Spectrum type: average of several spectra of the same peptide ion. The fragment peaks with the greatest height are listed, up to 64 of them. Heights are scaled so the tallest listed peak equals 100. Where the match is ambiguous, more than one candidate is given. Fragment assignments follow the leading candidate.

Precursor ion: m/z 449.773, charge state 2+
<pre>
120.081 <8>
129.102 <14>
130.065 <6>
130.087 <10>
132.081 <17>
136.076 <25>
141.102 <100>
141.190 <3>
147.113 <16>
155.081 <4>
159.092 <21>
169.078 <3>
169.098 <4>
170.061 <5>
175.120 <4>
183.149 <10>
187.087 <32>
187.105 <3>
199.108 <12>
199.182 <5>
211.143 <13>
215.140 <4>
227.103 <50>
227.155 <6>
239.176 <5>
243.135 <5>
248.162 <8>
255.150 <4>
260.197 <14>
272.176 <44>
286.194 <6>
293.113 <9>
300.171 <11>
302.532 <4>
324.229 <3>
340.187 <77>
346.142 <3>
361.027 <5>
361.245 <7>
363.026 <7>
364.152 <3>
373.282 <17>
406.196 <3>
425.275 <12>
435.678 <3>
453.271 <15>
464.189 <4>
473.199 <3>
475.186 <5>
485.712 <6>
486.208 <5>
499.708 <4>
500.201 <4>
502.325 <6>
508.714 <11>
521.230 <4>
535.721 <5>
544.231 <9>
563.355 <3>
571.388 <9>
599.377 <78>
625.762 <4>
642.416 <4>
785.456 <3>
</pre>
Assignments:
y1	147.113
y2	260.197
y3	373.282
y4	502.325
y5	599.377
y6	785.456
b2	300.171
y1-H2O	129.102
y1-NH3	130.087
a2	272.176
internal-PEL	340.187
internal-PELL	453.271
immonium W	159.092
Putative peptide: LWPELLK [99%]
Modified residues: none | Matched intensity: 40% | Order not fixed by the main ion series: none

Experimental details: In terms of species, the sample is from Escherichia coli. Fragmentation: HCD.